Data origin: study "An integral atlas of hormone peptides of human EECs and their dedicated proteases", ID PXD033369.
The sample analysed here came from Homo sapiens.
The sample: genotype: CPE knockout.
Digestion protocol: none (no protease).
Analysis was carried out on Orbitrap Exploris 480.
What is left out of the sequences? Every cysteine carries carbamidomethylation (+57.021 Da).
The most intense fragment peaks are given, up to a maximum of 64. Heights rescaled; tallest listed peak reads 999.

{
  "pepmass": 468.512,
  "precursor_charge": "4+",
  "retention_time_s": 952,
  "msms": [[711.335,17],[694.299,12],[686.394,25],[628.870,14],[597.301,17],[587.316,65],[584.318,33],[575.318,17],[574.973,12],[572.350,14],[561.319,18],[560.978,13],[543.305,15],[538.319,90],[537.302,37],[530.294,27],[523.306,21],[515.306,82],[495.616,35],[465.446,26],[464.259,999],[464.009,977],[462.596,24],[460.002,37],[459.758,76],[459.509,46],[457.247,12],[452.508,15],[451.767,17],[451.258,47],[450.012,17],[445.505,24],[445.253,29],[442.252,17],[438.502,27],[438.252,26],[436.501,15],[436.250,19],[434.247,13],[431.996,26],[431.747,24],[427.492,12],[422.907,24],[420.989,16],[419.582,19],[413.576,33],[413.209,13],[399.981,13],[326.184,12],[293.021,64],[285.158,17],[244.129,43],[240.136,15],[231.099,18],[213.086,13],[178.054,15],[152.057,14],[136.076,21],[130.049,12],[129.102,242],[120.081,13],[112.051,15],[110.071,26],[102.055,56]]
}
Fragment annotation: y3 244.13, y6 530.29, y7 587.32, y10++ 451.26, y11++ 515.31, y13++ 628.87, y13+++ 419.58, y14+++ 462.60, y15+++ 495.62, y16+++ 538.32, y17++++ 436.25, b15+++ 543.31, y7-H2O++ 285.16, y10-H2O++ 442.25, b6-H2O 711.34, b10-H2O++ 584.32, a1 102.06, a2 231.10, prec-H2O++++ 464.01, prec-NH3++++ 464.26, y17++++ isotope 436.50
Plausible peptides:
1. EEKVENLKSKVGGTKPAG - 99%
Mods: none
Molecular formula: C80H139N23O28
Calculated mass: 1870.0160 Da
Matched intensity: 69%
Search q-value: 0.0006
Measured neutral mass: 1870.019 Da
Residues whose order the peaks leave open: N6-L7, S9-V11, G13-K15, P16-G18